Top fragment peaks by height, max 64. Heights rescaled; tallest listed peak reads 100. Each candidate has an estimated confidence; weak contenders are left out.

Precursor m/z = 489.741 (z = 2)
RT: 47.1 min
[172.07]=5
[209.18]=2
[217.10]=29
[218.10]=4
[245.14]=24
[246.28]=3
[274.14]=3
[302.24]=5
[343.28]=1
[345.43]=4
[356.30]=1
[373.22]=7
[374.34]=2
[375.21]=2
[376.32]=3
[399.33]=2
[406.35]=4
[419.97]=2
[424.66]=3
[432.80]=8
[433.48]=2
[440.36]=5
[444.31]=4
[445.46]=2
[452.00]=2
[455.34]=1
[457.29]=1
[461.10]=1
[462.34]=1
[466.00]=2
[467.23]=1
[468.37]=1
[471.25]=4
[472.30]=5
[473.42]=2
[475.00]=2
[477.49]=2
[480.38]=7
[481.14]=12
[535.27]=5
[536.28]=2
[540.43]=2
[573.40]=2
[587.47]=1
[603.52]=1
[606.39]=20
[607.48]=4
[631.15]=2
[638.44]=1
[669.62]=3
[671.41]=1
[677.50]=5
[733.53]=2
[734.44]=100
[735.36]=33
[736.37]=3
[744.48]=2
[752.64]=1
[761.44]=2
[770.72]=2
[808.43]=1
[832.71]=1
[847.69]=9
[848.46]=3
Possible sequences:
1) MLGAAEGMAK | 0.99
Molecular formula: C40H71N11O13S2
Intensity explained: 71%
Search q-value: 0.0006
Protein: Antifreeze protein (MXAN_5582, Q1D0V2)
Residues: 256-265
Taxon: Myxococcus xanthus
Neutral mass: 977.467 Da
Fragment matches: 217.10 a2, 245.14 b2, 274.14 a3, 302.24 b3, 373.22 b4, 374.34 b4+i, 406.35 y4, 444.31 b5, 481.14 prec-18(2+), 535.27 y5, 536.28 y5+i, 573.40 b6, 606.39 y6, 607.48 y6+i, 677.50 y7, 734.44 y8, 735.36 y8+i, 847.69 y9

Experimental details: The sample originates from Myxococcus xanthus DK 1622. Recorded for this sample: strain: DK1622; material: colony cells from interaction zone; medium: CTT agar (1.5%); pairing: wild type with wild type (non-boundary); genotype: wild type. Proteolysis: trypsin. The measurements used LTQ Orbitrap Velos as the mass spectrometer and CID for fragmentation. Low-resolution MS/MS; allow 0.5 m/z on fragment masses.